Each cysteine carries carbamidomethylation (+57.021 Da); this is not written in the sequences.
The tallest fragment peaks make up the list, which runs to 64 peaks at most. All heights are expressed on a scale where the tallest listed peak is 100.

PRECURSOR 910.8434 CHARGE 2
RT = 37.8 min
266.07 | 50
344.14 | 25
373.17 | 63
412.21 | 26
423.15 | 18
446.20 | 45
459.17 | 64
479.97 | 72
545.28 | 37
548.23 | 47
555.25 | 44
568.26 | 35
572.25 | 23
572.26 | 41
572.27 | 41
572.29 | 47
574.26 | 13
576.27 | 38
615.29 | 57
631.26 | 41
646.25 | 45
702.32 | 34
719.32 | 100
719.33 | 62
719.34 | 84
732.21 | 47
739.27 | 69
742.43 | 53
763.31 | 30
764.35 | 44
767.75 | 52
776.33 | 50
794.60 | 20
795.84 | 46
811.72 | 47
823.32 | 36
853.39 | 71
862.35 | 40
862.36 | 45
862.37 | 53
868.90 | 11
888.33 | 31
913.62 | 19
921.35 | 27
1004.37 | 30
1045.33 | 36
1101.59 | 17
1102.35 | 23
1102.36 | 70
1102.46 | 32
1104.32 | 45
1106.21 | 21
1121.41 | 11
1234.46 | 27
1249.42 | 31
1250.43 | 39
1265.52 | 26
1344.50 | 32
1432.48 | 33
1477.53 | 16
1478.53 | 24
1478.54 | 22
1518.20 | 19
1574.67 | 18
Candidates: {"DDIDLFGS[+79.9663]DNEEEDK": "75%"}
Matched peaks: 763.31 y6 | 1045.33 y8 | 1102.36 y9 | 1249.42 y10 | 1477.53 y12 | 739.27 y12++ | 344.14 b3 | 459.17 b4 | 572.26 b5 | 719.32 b6 | 776.33 b7 | 373.17 y3-H2O | 631.26 y5-H2O | 1004.37 y9-H3PO4 | 1344.50 y11-H2O | 1250.43 y10 13C | 1478.53 y12 13C | 1478.54 y12 13C

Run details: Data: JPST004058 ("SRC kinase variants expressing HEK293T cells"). Sample source (organism): Homo sapiens. The sample: strain: HEK293T; material: cell lysate; extract: TiO2 phosphopeptide enrichment. The digestion used trypsin.